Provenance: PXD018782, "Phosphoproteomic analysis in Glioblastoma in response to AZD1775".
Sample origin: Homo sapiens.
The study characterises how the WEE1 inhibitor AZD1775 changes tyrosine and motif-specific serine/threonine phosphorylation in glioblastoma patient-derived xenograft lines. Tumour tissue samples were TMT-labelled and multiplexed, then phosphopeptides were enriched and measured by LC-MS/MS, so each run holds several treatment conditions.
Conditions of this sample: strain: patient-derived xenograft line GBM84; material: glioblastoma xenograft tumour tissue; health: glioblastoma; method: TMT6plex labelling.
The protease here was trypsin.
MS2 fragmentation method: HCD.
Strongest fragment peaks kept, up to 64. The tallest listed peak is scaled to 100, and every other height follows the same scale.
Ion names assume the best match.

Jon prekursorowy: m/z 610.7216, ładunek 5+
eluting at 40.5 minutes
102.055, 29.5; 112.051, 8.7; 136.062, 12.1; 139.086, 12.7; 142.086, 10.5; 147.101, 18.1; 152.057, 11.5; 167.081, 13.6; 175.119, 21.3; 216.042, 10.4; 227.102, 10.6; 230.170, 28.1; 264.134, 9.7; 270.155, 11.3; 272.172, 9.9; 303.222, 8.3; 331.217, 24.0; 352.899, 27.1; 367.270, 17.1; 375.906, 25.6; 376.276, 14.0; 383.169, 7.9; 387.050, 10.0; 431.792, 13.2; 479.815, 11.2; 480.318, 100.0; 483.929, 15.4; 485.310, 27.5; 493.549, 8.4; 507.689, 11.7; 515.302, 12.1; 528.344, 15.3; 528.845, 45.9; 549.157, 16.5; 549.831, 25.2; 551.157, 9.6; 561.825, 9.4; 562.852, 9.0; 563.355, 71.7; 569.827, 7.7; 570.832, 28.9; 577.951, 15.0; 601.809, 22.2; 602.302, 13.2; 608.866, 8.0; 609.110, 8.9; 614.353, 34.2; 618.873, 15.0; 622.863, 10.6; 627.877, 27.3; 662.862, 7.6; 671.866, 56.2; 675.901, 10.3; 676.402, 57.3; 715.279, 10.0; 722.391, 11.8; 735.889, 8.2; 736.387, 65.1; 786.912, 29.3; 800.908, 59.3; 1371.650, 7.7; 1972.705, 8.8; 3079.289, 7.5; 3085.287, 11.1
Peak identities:
102.055 → E immonium
227.102 → internal-EP
230.170 → cleaved tag
303.222 → a1
331.217 → b1
352.899 → y5 3+
367.270 → y2 2+
376.276 → y1
431.792 → y3 2+
480.318 → y4 2+
483.929 → y8 3+
485.310 → b5 2+
515.302 → b3
528.845 → y5 2+
549.831 → b6 2+
563.355 → y6-H3PO4 2+
614.353 → b7 2+
627.877 → y7-H3PO4 2+
662.862 → b8-H2O 2+
671.866 → b8 2+
676.402 → y8-H3PO4 2+
736.387 → b9 2+
800.908 → b10 2+
Peptide candidates:
  [TMT6plex]-TPSPK[TMT6plex]EEDEEPES[Phospho]PPEK[TMT6plex]K[TMT6plex] (confidence 99%)
Modifications: a TMT 6/10/11-plex tag on the N-terminus, a TMT 6/10/11-plex tag on K5, phosphorylation on S13, a TMT 6/10/11-plex tag on K17 and a TMT 6/10/11-plex tag on K18
Chemical formula: C119[13C]16H218N25[15N]4O47P
Monoisotopic mass: 3048.5716 Da
Mass error: +0.0 ppm
Taxon: Homo sapiens
Precursor neutral mass: 3048.572 Da
Stretches of unproven order: P2-S3, P4-K5, P11-S13